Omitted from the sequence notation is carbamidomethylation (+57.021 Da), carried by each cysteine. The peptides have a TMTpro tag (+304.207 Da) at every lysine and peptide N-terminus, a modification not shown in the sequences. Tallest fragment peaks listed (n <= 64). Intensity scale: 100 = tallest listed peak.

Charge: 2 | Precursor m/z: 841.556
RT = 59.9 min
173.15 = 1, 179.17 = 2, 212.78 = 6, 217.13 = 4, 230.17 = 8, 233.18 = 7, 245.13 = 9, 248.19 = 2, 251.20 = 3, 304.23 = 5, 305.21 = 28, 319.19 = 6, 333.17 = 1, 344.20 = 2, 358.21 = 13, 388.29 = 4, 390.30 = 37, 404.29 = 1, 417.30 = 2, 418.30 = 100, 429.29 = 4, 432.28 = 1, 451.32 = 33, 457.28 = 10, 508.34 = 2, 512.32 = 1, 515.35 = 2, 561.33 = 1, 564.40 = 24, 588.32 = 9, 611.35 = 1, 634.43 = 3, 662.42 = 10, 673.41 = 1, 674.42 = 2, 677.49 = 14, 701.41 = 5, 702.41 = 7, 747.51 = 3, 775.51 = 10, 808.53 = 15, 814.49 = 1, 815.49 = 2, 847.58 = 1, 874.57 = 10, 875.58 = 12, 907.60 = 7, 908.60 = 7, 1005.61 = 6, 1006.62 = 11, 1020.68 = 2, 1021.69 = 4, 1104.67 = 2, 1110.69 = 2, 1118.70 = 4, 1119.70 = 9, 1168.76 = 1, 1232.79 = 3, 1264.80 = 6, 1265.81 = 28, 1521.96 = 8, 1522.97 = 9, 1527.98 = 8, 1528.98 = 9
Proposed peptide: LPFLVMIIK - 0.99
Modified residues: only the fixed ones
Chemical formula: C70[13C]14H142N12[15N]4O16S
Theoretical neutral mass: 1681.0862 Da
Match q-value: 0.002
Protein's organism: Homo sapiens
Neutral mass: 1681.097 Da
Stretches of unproven order: none
Annotation:
y1	451.32
y2	564.40
y3	677.49
y4	808.53
y5	907.60
y6	1020.68
y8	1264.80
b1	418.30
b2	515.35
b3	662.42
b4	775.51
b5	874.57
b6	1005.61
b7	1118.70
a1	390.30
a3	634.43
a4	747.51
internal PF-CO	217.13
internal PF	245.13
internal LVM	344.20
internal PFL	358.21
internal PFLV	457.28
internal PFLVM	588.32
internal PFLVMI	701.41
tag ion	305.21
y5 isotope	908.60

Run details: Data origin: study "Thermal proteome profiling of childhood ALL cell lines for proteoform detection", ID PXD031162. Source species: Homo sapiens. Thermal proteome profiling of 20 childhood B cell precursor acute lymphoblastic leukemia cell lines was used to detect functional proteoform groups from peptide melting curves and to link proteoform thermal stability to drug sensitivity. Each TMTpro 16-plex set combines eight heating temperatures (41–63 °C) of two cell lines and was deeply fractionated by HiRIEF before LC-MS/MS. Recorded for this sample: material: cells; health: childhood B cell precursor acute lymphoblastic leukemia; extract: soluble protein after heat treatment; fraction: 56. Digestion of the proteins employed trypsin. Acquisition details: instrument Q Exactive HF, fragmentation HCD.